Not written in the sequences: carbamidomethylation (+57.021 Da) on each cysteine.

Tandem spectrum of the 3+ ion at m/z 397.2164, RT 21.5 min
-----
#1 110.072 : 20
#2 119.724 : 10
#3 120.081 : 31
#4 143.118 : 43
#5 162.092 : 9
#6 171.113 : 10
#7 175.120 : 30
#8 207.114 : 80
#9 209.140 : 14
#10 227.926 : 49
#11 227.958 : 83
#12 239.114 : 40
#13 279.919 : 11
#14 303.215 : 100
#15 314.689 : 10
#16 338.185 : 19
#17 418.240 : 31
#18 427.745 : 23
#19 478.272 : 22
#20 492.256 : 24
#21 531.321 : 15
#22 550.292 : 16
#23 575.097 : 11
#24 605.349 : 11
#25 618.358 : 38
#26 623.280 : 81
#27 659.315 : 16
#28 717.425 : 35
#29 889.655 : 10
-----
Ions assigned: 175.120 is y1 +R, 303.215 is y2 +K, 418.240 is y3 +N[+0.9840], 531.321 is y4 +I, 618.358 is y5 +S, 717.425 is y6 +V, 427.745 is y7²⁺ +H, 478.272 is y8²⁺ +T, 659.315 is b6, 207.114 is a2, 239.114 is int TH, 338.185 is int THV, 110.072 is immonium H, 120.081 is immonium F
Suggested sequence: SFTHVSIN[+0.9840]KR
Probability correct: 99%
Other possibilities: none found
Chemical formula: C52H84N16O16
Mass error: +1.9 ppm
Share of listed intensity explained: 56%
Precursor neutral mass: 1188.627 Da
Order not fixed by the main ion series: S1-F2

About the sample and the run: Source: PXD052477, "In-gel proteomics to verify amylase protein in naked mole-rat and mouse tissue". Organisms in this study: Mus musculus and Heterocephalus glaber. Recorded for this sample: extract: in-gel tryptic digest. Cleaved with trypsin. The peptide ions were fragmented by HCD; the mass spectrometer was Orbitrap Exploris 480.